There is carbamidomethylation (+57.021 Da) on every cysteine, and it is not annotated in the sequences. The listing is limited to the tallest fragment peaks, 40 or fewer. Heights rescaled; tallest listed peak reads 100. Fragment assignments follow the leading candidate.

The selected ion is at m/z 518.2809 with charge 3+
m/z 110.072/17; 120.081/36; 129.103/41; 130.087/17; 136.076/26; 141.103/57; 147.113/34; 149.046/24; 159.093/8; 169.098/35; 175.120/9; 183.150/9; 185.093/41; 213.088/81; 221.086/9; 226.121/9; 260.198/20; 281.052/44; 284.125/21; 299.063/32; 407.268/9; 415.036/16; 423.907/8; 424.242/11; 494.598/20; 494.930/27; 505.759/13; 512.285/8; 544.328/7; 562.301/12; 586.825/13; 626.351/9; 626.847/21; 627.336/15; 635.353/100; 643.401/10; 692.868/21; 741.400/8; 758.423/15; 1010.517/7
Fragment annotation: 147.113 is y1, 260.198 is y2, 407.268 is y3, 544.328 is y4, 643.401 is y5, 758.423 is y6, 586.825 is y10²⁺, 635.353 is y11²⁺, 423.907 is y11³⁺, 692.868 is y12²⁺, 741.400 is y13²⁺, 494.598 is y13³⁺, 169.098 is b2, 284.125 is b3, 129.103 is y1-H2O, 130.087 is y1-NH3, 626.351 is y11-H2O²⁺, 626.847 is y11-NH3²⁺, 141.103 is a2, 185.093 is internal PD-CO, 213.088 is internal PD, 512.285 is internal PATNK, 110.072 is imm H, 120.081 is imm F, 424.242 is y11³⁺ M+1, 494.930 is y13³⁺ M+1
Possible identities:
* APDPATNKDVHFLK - 99%
Precursor mass error: +10.5 ppm | Matched intensity: 75% | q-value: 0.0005 | Neutral mass: 1551.821 Da

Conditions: The sample was prepared from Arabidopsis thaliana. Sample conditions: strain: Col-0; genotype: wild type; treatment: 15N metabolic labelling. Digestion protease: trypsin. For these measurements the instrument was Orbitrap Exploris 240 and fragmentation was done by HCD.